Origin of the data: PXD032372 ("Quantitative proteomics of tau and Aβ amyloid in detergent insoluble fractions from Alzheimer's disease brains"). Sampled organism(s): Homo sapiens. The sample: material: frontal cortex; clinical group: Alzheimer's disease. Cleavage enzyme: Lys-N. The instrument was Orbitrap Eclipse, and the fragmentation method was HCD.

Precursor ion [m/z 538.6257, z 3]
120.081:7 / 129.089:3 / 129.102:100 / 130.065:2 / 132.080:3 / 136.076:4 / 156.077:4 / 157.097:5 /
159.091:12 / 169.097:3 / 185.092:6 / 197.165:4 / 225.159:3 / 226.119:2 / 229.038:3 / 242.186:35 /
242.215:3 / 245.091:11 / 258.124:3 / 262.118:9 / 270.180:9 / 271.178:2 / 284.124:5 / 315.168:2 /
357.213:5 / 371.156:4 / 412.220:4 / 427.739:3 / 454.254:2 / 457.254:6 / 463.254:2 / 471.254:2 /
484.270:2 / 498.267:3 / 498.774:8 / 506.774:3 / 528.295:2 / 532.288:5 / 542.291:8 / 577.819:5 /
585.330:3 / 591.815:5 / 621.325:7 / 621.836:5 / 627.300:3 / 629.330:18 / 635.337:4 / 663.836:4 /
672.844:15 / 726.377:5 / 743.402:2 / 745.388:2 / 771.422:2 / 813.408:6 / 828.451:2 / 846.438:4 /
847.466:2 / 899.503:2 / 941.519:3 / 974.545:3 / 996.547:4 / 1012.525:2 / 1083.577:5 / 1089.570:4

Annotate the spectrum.
y2 +WG	262.118
y5 +KAA	532.288
y7 +NV	745.388
y8 +T	846.438
y9 +K	974.545
y10 +D	1089.570
y12^2+ +PA	629.330
y13^2+ +S	672.844
b1 +[Carbamidomethyl]-V	157.097
b2 +L	270.180
b3 +S	357.213
y13-H2O^2+	663.836
a1	129.102
a2	242.186
int. PA	169.097
int. SP	185.092
int. AW	258.124
int. KAA	271.178
int. PAD	284.124
int. ADK	315.168
int. SPAD	371.156
int. PADK	412.220
int. KAAW	457.254
immonium W	159.091

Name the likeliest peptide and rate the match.
#1 [Carbamidomethyl]-VLSPADKTNVKAAWG (highly likely)